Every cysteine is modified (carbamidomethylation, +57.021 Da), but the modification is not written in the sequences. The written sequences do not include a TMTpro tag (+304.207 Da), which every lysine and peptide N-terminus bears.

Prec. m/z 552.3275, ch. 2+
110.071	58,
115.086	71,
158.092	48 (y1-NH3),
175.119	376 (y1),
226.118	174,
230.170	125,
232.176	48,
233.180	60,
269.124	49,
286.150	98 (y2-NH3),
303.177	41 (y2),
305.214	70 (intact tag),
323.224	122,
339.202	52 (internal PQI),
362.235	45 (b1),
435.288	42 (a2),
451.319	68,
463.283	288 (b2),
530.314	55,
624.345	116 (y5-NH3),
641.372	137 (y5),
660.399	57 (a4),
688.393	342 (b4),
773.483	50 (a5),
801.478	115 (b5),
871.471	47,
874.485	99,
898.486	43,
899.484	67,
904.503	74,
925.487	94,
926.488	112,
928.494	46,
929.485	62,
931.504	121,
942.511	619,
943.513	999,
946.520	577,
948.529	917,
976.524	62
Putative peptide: GTPQIQR
Reliability: almost certain, 98%
Runners-up: none in contention
Theoretical neutral mass: 1102.6419 Da
Precursor mass error: -1.4 ppm
Cleavages seen: 5 of 6
Protein match: Rho GTPase-activating protein 25 (ARHGAP25, P42331)
Residues: 334-340
Taxon: Homo sapiens

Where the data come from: Sample: Homo sapiens. Proteins were cut into peptides with trypsin. Run on Orbitrap Exploris 480, fragmented with HCD.